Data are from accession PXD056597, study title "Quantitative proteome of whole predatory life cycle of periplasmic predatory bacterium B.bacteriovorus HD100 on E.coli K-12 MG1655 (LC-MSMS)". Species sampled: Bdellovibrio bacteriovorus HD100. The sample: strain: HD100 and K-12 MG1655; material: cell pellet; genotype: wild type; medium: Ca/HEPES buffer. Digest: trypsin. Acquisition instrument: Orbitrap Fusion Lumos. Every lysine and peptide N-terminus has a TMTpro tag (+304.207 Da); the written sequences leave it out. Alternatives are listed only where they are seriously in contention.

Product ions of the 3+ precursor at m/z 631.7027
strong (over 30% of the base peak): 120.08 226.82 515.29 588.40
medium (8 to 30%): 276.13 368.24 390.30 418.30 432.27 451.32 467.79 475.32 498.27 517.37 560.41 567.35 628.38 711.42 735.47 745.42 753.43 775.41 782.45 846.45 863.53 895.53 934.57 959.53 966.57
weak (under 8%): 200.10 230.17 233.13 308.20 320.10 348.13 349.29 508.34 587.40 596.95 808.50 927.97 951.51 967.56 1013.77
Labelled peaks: 515.29: y5, 628.38: y6, 775.41: y7, 846.45: y8, 959.53: y9, 418.30: b1, 475.32: b2, 588.40: b3, 735.47: b4, 863.53: b5, 934.57: b6, 498.27: y5-NH3, 711.42: y7-CH4SO, 782.45: y8-CH4SO, 895.53: y9-CH4SO, 966.57: y10-CH4SO, 390.30: a1, 560.41: a3, 200.10: QA internal, 276.13: FQ internal, 120.08: F immonium
Sequence: LGLFQAIAM(ox)IPGVSR (prob. 0.99)
Modified residues: oxidation on M9
Calculated monoisotopic mass: 1892.0878 Da
Precursor mass error: -0.8 ppm
Matched intensity: 63%
Backbone bonds with an ion: 10 of 14
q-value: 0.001
Protein: Undecaprenyl-diphosphatase (uppP, P60936)
Taxon: Bdellovibrio bacteriovorus
Measured neutral mass: 1892.086 Da